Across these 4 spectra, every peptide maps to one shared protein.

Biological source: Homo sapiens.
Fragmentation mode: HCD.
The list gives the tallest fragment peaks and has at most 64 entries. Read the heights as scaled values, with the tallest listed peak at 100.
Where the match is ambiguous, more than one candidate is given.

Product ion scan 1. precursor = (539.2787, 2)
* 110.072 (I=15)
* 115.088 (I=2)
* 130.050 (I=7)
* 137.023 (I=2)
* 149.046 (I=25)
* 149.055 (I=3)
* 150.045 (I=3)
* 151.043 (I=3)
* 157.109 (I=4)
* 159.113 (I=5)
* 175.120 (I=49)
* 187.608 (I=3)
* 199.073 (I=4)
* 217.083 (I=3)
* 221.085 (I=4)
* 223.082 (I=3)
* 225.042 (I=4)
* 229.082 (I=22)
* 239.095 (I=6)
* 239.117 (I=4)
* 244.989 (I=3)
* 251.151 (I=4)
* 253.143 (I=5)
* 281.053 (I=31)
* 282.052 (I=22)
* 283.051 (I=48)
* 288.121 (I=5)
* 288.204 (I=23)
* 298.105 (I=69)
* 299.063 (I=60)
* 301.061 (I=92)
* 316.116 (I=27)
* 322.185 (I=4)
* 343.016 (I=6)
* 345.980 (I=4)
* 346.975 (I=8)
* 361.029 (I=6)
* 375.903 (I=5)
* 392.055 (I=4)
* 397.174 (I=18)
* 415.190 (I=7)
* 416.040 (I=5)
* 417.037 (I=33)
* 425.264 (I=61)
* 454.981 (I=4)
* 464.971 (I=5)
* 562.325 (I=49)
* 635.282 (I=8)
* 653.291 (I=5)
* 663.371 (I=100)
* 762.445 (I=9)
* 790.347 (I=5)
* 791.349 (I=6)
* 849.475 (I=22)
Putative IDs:
1. (ac)-GESVTHHIR, probability 0.99
Fragment annotation:
* 110.072 (I=15) (imm. H)
* 115.088 (I=2) (unassigned)
* 130.050 (I=7) (unassigned)
* 137.023 (I=2) (unassigned)
* 149.046 (I=25) (unassigned)
* 149.055 (I=3) (unassigned)
* 150.045 (I=3) (unassigned)
* 151.043 (I=3) (unassigned)
* 157.109 (I=4) (y(1)-H2O)
* 159.113 (I=5) (unassigned)
* 175.120 (I=49) (y(1))
* 187.608 (I=3) (unassigned)
* 199.073 (I=4) (int ES-H2O)
* 217.083 (I=3) (int ES)
* 221.085 (I=4) (unassigned)
* 223.082 (I=3) (unassigned)
* 225.042 (I=4) (unassigned)
* 229.082 (I=22) (b(2))
* 239.095 (I=6) (unassigned)
* 239.117 (I=4) (int TH)
* 244.989 (I=3) (unassigned)
* 251.151 (I=4) (int HI)
* 253.143 (I=5) (unassigned)
* 281.053 (I=31) (unassigned)
* 282.052 (I=22) (unassigned)
* 283.051 (I=48) (unassigned)
* 288.121 (I=5) (a(3))
* 288.204 (I=23) (y(2))
* 298.105 (I=69) (b(3)-H2O)
* 299.063 (I=60) (unassigned)
* 301.061 (I=92) (unassigned)
* 316.116 (I=27) (b(3))
* 322.185 (I=4) (unassigned)
* 343.016 (I=6) (unassigned)
* 345.980 (I=4) (unassigned)
* 346.975 (I=8) (unassigned)
* 361.029 (I=6) (unassigned)
* 375.903 (I=5) (unassigned)
* 392.055 (I=4) (unassigned)
* 397.174 (I=18) (b(4)-H2O)
* 415.190 (I=7) (unassigned)
* 416.040 (I=5) (unassigned)
* 417.037 (I=33) (unassigned)
* 425.264 (I=61) (y(3))
* 454.981 (I=4) (unassigned)
* 464.971 (I=5) (unassigned)
* 562.325 (I=49) (y(4))
* 635.282 (I=8) (b(6)-H2O)
* 653.291 (I=5) (b(6))
* 663.371 (I=100) (y(5))
* 762.445 (I=9) (y(6))
* 790.347 (I=5) (b(7))
* 791.349 (I=6) (unassigned)
* 849.475 (I=22) (y(7))

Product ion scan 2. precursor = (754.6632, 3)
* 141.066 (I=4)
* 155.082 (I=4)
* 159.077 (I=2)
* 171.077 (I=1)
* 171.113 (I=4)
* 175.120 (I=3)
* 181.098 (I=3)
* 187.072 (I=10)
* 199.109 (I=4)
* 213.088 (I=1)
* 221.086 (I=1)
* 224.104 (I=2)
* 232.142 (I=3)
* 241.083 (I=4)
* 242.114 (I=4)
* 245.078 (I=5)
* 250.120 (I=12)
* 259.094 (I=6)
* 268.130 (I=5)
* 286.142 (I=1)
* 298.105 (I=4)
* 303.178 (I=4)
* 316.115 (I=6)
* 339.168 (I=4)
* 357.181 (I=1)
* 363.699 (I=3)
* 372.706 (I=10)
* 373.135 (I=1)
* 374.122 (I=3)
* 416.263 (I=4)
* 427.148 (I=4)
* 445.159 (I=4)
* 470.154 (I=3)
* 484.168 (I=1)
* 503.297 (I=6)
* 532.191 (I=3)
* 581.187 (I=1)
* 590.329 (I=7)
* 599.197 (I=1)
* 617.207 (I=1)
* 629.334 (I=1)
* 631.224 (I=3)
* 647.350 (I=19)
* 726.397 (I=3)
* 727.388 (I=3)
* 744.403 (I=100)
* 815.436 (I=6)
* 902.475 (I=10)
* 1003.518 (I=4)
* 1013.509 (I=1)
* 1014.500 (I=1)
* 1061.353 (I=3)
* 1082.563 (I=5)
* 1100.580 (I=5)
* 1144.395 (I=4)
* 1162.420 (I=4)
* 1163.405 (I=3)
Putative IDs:
1. ADEEGEGDEETPTSAPGSSLAGR, probability 0.99
Fragment annotation:
* 141.066 (I=4) (unassigned)
* 155.082 (I=4) (int PG)
* 159.077 (I=2) (a(2))
* 171.077 (I=1) (unassigned)
* 171.113 (I=4) (int TP-CO)
* 175.120 (I=3) (y(1))
* 181.098 (I=3) (int TP-H2O)
* 187.072 (I=10) (b(2))
* 199.109 (I=4) (int TP)
* 213.088 (I=1) (unassigned)
* 221.086 (I=1) (unassigned)
* 224.104 (I=2) (int PGS-H2O)
* 232.142 (I=3) (y(2))
* 241.083 (I=4) (int EE-H2O)
* 242.114 (I=4) (int PGS)
* 245.078 (I=5) (int DE)
* 250.120 (I=12) (unassigned)
* 259.094 (I=6) (int EE)
* 268.130 (I=5) (int PTS-H2O)
* 286.142 (I=1) (int PTS)
* 298.105 (I=4) (b(3)-H2O)
* 303.178 (I=4) (y(3))
* 316.115 (I=6) (b(3))
* 339.168 (I=4) (unassigned)
* 357.181 (I=1) (int PTSA)
* 363.699 (I=3) (y(8)-H2O 2+)
* 372.706 (I=10) (y(8) 2+)
* 373.135 (I=1) (int EGEG)
* 374.122 (I=3) (int DEE)
* 416.263 (I=4) (y(4))
* 427.148 (I=4) (b(4)-H2O)
* 445.159 (I=4) (b(4))
* 470.154 (I=3) (unassigned)
* 484.168 (I=1) (b(5)-H2O)
* 503.297 (I=6) (y(5))
* 532.191 (I=3) (unassigned)
* 581.187 (I=1) (unassigned)
* 590.329 (I=7) (y(6))
* 599.197 (I=1) (unassigned)
* 617.207 (I=1) (unassigned)
* 629.334 (I=1) (y(7)-H2O)
* 631.224 (I=3) (b(6))
* 647.350 (I=19) (y(7))
* 726.397 (I=3) (y(8)-H2O)
* 727.388 (I=3) (unassigned)
* 744.403 (I=100) (y(8))
* 815.436 (I=6) (y(9))
* 902.475 (I=10) (y(10))
* 1003.518 (I=4) (y(11))
* 1013.509 (I=1) (unassigned)
* 1014.500 (I=1) (unassigned)
* 1061.353 (I=3) (b(10))
* 1082.563 (I=5) (y(12)-H2O)
* 1100.580 (I=5) (y(12))
* 1144.395 (I=4) (b(11)-H2O)
* 1162.420 (I=4) (unassigned)
* 1163.405 (I=3) (unassigned)

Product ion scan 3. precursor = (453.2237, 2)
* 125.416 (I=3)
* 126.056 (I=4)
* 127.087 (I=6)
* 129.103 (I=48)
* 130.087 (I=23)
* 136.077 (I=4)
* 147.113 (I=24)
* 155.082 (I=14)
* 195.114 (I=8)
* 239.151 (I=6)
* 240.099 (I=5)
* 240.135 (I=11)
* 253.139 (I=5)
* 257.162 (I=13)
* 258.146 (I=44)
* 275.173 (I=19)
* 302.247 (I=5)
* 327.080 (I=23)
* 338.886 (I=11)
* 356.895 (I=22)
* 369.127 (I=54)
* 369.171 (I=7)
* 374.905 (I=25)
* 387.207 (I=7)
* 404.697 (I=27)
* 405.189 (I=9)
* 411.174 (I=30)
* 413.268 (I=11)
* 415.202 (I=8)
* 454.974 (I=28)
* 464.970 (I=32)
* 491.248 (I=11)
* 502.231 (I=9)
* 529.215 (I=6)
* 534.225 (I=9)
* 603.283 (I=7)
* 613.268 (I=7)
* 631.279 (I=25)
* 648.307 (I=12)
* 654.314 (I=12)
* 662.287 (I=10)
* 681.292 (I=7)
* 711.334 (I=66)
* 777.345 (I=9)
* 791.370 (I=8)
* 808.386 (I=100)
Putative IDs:
1. PPGYSEQK, probability 0.99
Fragment annotation:
* 125.416 (I=3) (unassigned)
* 126.056 (I=4) (unassigned)
* 127.087 (I=6) (int PG-CO)
* 129.103 (I=48) (y(1)-H2O)
* 130.087 (I=23) (y(1)-NH3)
* 136.077 (I=4) (imm. Y)
* 147.113 (I=24) (y(1))
* 155.082 (I=14) (int PG)
* 195.114 (I=8) (b(2))
* 239.151 (I=6) (unassigned)
* 240.099 (I=5) (unassigned)
* 240.135 (I=11) (unassigned)
* 253.139 (I=5) (unassigned)
* 257.162 (I=13) (y(2)-H2O)
* 258.146 (I=44) (y(2)-NH3)
* 275.173 (I=19) (y(2))
* 302.247 (I=5) (unassigned)
* 327.080 (I=23) (unassigned)
* 338.886 (I=11) (unassigned)
* 356.895 (I=22) (unassigned)
* 369.127 (I=54) (unassigned)
* 369.171 (I=7) (unassigned)
* 374.905 (I=25) (unassigned)
* 387.207 (I=7) (a(4))
* 404.697 (I=27) (y(7) 2+)
* 405.189 (I=9) (unassigned)
* 411.174 (I=30) (unassigned)
* 413.268 (I=11) (unassigned)
* 415.202 (I=8) (b(4))
* 454.974 (I=28) (unassigned)
* 464.970 (I=32) (unassigned)
* 491.248 (I=11) (y(4))
* 502.231 (I=9) (b(5))
* 529.215 (I=6) (unassigned)
* 534.225 (I=9) (int PGYSE)
* 603.283 (I=7) (a(6))
* 613.268 (I=7) (b(6)-H2O)
* 631.279 (I=25) (b(6))
* 648.307 (I=12) (unassigned)
* 654.314 (I=12) (y(5))
* 662.287 (I=10) (unassigned)
* 681.292 (I=7) (unassigned)
* 711.334 (I=66) (y(6))
* 777.345 (I=9) (unassigned)
* 791.370 (I=8) (unassigned)
* 808.386 (I=100) (y(7))

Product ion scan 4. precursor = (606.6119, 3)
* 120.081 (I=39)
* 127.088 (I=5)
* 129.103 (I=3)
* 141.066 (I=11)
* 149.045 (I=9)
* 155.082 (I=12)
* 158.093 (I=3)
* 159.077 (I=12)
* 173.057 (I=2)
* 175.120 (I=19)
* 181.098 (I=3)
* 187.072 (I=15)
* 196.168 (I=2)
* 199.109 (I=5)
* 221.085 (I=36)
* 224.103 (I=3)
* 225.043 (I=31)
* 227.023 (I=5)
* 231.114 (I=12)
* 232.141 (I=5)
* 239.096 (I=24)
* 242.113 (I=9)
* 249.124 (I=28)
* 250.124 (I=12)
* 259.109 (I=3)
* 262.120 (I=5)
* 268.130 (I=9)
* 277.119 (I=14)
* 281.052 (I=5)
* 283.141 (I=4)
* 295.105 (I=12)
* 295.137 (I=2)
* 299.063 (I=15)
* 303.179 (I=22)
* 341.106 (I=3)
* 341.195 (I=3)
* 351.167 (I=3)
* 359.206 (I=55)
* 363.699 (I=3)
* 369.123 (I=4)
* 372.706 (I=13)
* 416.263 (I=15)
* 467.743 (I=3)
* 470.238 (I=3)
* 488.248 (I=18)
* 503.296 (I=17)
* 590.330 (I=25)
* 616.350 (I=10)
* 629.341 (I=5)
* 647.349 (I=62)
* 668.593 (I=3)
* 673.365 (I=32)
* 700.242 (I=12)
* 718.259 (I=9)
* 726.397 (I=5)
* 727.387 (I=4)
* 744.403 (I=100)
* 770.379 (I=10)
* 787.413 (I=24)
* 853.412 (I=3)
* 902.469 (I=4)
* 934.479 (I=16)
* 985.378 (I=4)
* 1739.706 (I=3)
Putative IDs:
1. GEGDEETPTSAPGSSLAGR, probability 0.99
Fragment annotation:
* 120.081 (I=39) (unassigned)
* 127.088 (I=5) (int PG-CO)
* 129.103 (I=3) (unassigned)
* 141.066 (I=11) (unassigned)
* 149.045 (I=9) (unassigned)
* 155.082 (I=12) (int PG)
* 158.093 (I=3) (y(1)-NH3)
* 159.077 (I=12) (a(2))
* 173.057 (I=2) (int GD)
* 175.120 (I=19) (y(1))
* 181.098 (I=3) (int TP-H2O)
* 187.072 (I=15) (b(2))
* 196.168 (I=2) (unassigned)
* 199.109 (I=5) (int TP)
* 221.085 (I=36) (unassigned)
* 224.103 (I=3) (int PGS-H2O)
* 225.043 (I=31) (unassigned)
* 227.023 (I=5) (unassigned)
* 231.114 (I=12) (unassigned)
* 232.141 (I=5) (y(2))
* 239.096 (I=24) (unassigned)
* 242.113 (I=9) (int PGS)
* 249.124 (I=28) (unassigned)
* 250.124 (I=12) (unassigned)
* 259.109 (I=3) (unassigned)
* 262.120 (I=5) (unassigned)
* 268.130 (I=9) (unassigned)
* 277.119 (I=14) (unassigned)
* 281.052 (I=5) (unassigned)
* 283.141 (I=4) (unassigned)
* 295.105 (I=12) (unassigned)
* 295.137 (I=2) (unassigned)
* 299.063 (I=15) (unassigned)
* 303.179 (I=22) (y(3))
* 341.106 (I=3) (unassigned)
* 341.195 (I=3) (unassigned)
* 351.167 (I=3) (unassigned)
* 359.206 (I=55) (unassigned)
* 363.699 (I=3) (y(8)-H2O 2+)
* 369.123 (I=4) (unassigned)
* 372.706 (I=13) (y(8) 2+)
* 416.263 (I=15) (y(4))
* 467.743 (I=3) (unassigned)
* 470.238 (I=3) (unassigned)
* 488.248 (I=18) (unassigned)
* 503.296 (I=17) (y(5))
* 590.330 (I=25) (y(6))
* 616.350 (I=10) (unassigned)
* 629.341 (I=5) (y(7)-H2O)
* 647.349 (I=62) (y(7))
* 668.593 (I=3) (unassigned)
* 673.365 (I=32) (unassigned)
* 700.242 (I=12) (b(7)-H2O)
* 718.259 (I=9) (b(7))
* 726.397 (I=5) (y(8)-H2O)
* 727.387 (I=4) (unassigned)
* 744.403 (I=100) (y(8))
* 770.379 (I=10) (unassigned)
* 787.413 (I=24) (unassigned)
* 853.412 (I=3) (unassigned)
* 902.469 (I=4) (y(10))
* 934.479 (I=16) (unassigned)
* 985.378 (I=4) (b(10)-H2O)
* 1739.706 (I=3) (unassigned)

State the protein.
Guanine nucleotide-binding protein-like 1 (GNL1, P36915).

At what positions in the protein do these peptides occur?
GESVTHHIR (53-61), PPGYSEQK (520-527), ADEEGEGDEETPTSAPGSSLAGR (574-596), GEGDEETPTSAPGSSLAGR (578-596).

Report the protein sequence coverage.
40 out of 607 residues (7%).